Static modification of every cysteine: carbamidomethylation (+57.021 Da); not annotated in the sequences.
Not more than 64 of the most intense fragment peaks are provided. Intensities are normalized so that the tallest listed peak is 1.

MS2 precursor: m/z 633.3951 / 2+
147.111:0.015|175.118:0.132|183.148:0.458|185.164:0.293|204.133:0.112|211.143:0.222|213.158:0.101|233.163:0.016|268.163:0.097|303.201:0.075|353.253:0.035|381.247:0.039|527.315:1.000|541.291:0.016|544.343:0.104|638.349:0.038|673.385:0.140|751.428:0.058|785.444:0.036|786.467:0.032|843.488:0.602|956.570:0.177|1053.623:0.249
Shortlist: {"LVPLGLEGAIVGK": "near certain"}
Chemical formula: C59H104N14O16
Calculated monoisotopic mass: 1264.7755 Da
Precursor mass error: +0.1 ppm
Cleavages seen: 9 of 12
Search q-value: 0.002
Residues whose order the peaks leave open: L1-V2, G8-I10
Fragment matches:
  147.111 y1+
  183.148 int(PL-CO)
  185.164 a2+
  204.133 y2+
  211.143 int(PL)
  213.158 b2+
  268.163 int(PLG)
  303.201 y3+
  381.247 int(PLGL)
  527.315 y11++
  544.343 y6+
  673.385 y7+
  786.467 y8+
  843.488 y9+
  956.570 y10+
  1053.623 y11+

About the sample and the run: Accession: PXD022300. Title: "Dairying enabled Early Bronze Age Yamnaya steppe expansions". Recorded for this sample: organism: Homo sapiens; material: dental calculus (ancient). For digestion, trypsin was used. The mass spectrometer used for acquisition was Q Exactive HF.